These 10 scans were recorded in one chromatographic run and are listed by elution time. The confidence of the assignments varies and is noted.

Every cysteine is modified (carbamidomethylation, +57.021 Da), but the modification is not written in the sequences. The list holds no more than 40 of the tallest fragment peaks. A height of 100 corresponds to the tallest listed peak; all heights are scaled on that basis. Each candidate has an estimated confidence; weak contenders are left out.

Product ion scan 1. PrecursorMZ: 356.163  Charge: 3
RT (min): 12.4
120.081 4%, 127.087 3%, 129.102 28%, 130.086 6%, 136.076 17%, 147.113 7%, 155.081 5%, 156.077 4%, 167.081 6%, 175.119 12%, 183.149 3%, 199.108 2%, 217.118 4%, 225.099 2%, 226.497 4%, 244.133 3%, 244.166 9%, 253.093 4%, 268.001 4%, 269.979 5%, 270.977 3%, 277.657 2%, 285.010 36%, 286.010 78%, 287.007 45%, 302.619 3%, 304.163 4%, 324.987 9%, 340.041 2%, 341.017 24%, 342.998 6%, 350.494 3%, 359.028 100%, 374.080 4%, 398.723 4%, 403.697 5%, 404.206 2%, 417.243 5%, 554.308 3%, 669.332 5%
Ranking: {"EMHDHLER": "highly likely, 90%"}
Mods: none | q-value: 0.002 | Residues whose order the peaks leave open: E1-M2
What each peak is: 175.119 -> y1; 277.657 -> y4++; 304.163 -> y2; 403.697 -> y6++; 417.243 -> y3; 554.308 -> y4; 669.332 -> y5

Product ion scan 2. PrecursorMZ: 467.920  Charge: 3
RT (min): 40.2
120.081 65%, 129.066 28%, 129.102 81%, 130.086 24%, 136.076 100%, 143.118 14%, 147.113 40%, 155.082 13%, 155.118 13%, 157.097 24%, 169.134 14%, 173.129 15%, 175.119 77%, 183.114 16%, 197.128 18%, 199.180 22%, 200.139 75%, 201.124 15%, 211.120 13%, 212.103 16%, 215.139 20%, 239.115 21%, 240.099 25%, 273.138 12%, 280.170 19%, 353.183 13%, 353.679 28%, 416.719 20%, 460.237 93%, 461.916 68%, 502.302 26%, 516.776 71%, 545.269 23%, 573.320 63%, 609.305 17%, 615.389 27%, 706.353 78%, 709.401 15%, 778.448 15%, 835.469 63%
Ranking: {"QQLLSGTDRLDR": "almost certain, 99%"}
Mods: none | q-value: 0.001 | Residues whose order the peaks leave open: G6-D8, R9-D11
What each peak is: 175.119 -> y1; 239.115 -> b2-H2O; 240.099 -> b2-NH3; 280.170 -> y4++; 353.183 -> b3-NH3; 416.719 -> y7++; 460.237 -> y8++; 461.916 -> p-H2O+++; 516.776 -> y9++; 573.320 -> y10++

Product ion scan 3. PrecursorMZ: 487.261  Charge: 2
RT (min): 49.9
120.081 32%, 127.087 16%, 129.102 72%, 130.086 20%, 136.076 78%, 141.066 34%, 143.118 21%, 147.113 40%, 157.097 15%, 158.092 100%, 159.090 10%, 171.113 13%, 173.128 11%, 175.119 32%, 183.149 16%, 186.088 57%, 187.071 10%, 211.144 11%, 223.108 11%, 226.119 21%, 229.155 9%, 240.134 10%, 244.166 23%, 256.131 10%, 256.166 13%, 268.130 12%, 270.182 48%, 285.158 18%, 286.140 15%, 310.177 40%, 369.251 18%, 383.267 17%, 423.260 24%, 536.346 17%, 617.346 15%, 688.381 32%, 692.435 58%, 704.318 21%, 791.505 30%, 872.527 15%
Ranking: {"ADVAMPTLR": "highly likely, 95%"}
Mods: none | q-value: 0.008 | Residues whose order the peaks leave open: A1-D2, M5-L8
What each peak is: 158.092 -> y1-NH3; 175.119 -> y1; 187.071 -> b2; 268.130 -> b3-H2O; 286.140 -> b3; 617.346 -> y5; 688.381 -> y6

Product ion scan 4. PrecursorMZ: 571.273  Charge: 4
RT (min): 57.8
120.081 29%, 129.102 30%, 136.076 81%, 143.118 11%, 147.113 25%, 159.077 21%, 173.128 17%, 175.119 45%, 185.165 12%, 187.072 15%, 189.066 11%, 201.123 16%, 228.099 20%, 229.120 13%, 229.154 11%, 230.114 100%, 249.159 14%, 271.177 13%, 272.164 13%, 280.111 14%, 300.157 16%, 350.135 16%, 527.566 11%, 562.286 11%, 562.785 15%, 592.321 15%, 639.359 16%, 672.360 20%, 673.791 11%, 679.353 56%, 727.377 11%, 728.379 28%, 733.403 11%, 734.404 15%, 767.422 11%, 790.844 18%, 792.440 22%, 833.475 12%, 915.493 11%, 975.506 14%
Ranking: {"TGLVMSLPHGYDGQGPEHSSGR": "about even, 60%"}
What each peak is: 136.076 -> immonium Y; 159.077 -> b2; 175.119 -> y1; 272.164 -> b3; 527.566 -> y15+++; 673.791 -> y13++; 790.844 -> y15++; 975.506 -> b10-H2O

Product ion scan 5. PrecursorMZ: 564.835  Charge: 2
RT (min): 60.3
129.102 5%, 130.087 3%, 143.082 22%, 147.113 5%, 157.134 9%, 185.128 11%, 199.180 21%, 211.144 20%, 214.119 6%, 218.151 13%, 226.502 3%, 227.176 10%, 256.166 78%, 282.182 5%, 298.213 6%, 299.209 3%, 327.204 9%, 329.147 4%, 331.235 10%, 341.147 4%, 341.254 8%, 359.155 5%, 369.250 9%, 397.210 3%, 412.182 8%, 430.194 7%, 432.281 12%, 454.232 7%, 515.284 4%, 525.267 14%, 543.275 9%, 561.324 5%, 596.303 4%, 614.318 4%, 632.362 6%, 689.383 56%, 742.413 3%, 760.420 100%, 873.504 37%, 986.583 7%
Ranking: {"AALLAGAETLAK": "almost certain, 99%"}
Mods: none | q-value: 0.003 | Residues whose order the peaks leave open: none
What each peak is: 129.102 -> y1-H2O; 130.087 -> y1-NH3; 143.082 -> b2; 147.113 -> y1; 157.134 -> int(AL-CO); 185.128 -> int(AL); 199.180 -> int(LL-CO); 218.151 -> y2; 227.176 -> int(LL); 256.166 -> b3; 298.213 -> int(ALL); 329.147 -> int(AGAE); 331.235 -> y3; 341.254 -> a4; 359.155 -> int(GAET); 369.250 -> b4; 432.281 -> y4; 561.324 -> y5; 632.362 -> y6; 689.383 -> y7; 742.413 -> y8-H2O; 760.420 -> y8; 873.504 -> y9; 986.583 -> y10

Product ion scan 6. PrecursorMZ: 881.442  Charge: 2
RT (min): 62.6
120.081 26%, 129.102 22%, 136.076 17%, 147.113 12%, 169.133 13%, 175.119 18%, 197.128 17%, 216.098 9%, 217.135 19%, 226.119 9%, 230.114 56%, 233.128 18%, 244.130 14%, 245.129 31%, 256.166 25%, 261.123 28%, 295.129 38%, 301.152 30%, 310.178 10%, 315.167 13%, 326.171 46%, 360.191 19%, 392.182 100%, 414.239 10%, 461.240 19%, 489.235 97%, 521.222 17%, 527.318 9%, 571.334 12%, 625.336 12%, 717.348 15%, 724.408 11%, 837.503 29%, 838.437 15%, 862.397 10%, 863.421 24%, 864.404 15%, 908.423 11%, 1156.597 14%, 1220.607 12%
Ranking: {"TQALQAQIDDTVGVM[Oxidation]R": "highly likely, 90%"}
Mods: oxidation on M15 | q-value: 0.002 | Residues whose order the peaks leave open: T1-Q2, A6-I8, D9-M15
What each peak is: 175.119 -> y1; 230.114 -> b2; 301.152 -> b3; 414.239 -> b4; 908.423 -> y8; 1156.597 -> y11-CH4SO; 1220.607 -> y11

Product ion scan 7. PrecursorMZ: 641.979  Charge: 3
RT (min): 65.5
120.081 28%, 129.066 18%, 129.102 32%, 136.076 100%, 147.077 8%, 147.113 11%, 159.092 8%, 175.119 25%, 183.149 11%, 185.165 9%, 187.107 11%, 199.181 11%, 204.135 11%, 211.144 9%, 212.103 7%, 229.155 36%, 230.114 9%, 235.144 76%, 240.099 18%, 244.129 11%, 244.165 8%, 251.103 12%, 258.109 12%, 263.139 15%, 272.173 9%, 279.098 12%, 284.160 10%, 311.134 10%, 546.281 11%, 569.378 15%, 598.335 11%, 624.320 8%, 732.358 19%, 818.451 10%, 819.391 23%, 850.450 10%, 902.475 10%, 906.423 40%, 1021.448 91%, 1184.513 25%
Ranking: {"EQAADVDEDTLKEIYGK": "about even, 60%"}
What each peak is: 129.102 -> y1-H2O; 136.076 -> immonium Y; 147.113 -> y1; 187.107 -> y2-NH3; 204.135 -> y2; 230.114 -> a2; 240.099 -> b2-H2O; 258.109 -> b2; 311.134 -> b3-H2O
Probable co-eluting peptide: VYDSSWNWAR [z=2] - 175.119 -> y1; 263.139 -> b2; 546.281 -> y4; 732.358 -> y5; 819.391 -> y6; 906.423 -> y7; 1021.448 -> y8; 1184.513 -> y9

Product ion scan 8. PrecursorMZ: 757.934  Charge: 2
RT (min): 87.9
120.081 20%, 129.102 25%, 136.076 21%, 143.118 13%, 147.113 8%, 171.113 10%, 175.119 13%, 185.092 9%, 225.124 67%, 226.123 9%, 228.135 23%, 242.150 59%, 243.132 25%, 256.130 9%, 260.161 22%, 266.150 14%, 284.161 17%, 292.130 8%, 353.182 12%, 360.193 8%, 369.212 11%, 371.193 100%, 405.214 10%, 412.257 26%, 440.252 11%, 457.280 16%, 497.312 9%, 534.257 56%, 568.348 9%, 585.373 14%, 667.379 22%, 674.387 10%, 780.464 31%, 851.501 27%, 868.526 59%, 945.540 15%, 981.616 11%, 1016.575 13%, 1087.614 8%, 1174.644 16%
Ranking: {"GLGLSAASAILQAGASK": "highly likely, 90%"}
Mods: none | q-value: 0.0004 | Residues whose order the peaks leave open: G1-L2, S8-I10, L11-S16
What each peak is: 129.102 -> y1-H2O; 143.118 -> a2; 147.113 -> y1; 171.113 -> b2; 228.135 -> b3; 674.387 -> y7; 945.540 -> y10; 1016.575 -> y11; 1087.614 -> y12; 1174.644 -> y13

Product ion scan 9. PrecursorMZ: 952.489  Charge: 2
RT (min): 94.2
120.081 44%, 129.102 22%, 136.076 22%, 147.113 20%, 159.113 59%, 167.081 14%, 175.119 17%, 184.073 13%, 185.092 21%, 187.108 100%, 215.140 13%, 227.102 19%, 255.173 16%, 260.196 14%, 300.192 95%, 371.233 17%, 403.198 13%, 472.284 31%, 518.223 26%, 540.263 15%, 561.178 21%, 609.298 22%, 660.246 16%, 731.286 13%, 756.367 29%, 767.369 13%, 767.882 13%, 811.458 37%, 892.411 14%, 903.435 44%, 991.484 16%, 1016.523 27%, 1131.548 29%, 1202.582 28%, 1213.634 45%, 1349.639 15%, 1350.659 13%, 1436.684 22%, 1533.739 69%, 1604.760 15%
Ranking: {"SVIAPSFADIFFNNSFK": "almost certain, 99%"}
Mods: none | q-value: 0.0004 | Residues whose order the peaks leave open: S1-V2, N13-F16
What each peak is: 120.081 -> immonium F; 129.102 -> y1-H2O; 147.113 -> y1; 159.113 -> a2; 167.081 -> int(PS-H2O); 185.092 -> int(PS); 187.108 -> b2; 300.192 -> b3; 371.233 -> b4; 403.198 -> int(APSF); 518.223 -> int(PSFAD); 609.298 -> y5; 756.367 -> y6; 767.369 -> y13++; 903.435 -> y7; 1016.523 -> y8; 1131.548 -> y9; 1202.582 -> y10; 1349.639 -> y11; 1436.684 -> y12; 1533.739 -> y13; 1604.760 -> y14

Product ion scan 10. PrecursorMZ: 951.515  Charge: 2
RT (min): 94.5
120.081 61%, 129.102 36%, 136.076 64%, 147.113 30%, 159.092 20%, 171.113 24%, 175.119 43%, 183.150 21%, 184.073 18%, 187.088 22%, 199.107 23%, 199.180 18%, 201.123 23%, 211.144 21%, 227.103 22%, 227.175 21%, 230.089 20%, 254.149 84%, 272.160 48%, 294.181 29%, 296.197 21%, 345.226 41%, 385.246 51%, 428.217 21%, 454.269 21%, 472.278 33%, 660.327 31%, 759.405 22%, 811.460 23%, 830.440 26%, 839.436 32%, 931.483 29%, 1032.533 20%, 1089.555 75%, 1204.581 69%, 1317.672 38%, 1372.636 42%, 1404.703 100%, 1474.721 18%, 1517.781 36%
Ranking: {"ASILLSLDGTTAVAEDIGR": "almost certain, 99%"}
Mods: none | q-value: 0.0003 | Residues whose order the peaks leave open: A1-I3, A14-D16, I17-G18
What each peak is: 171.113 -> int(AV); 175.119 -> y1; 199.180 -> int(IL-CO); 201.123 -> int(SI); 227.175 -> int(IL); 254.149 -> b3-H2O; 272.160 -> b3; 345.226 -> y3; 385.246 -> b4; 660.327 -> y6; 759.405 -> y7; 830.440 -> y8; 931.483 -> y9; 1032.533 -> y10; 1089.555 -> y11; 1204.581 -> y12; 1317.672 -> y13; 1404.703 -> y14; 1517.781 -> y15

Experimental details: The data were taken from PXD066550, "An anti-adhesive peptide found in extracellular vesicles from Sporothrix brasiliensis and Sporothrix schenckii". Organism(s): Sporothrix sp. EVs lyophilized, bead-lysed in 8 M urea, reduced (DTT), alkylated (iodoacetamide), trypsin-digested, stage-tip desalted; nanoLC C18 90-min gradient on Orbitrap Exploris 480, DDA with HCD. The sample was digested using trypsin. Fragmentation by HCD; spectra measured on Orbitrap Exploris 480.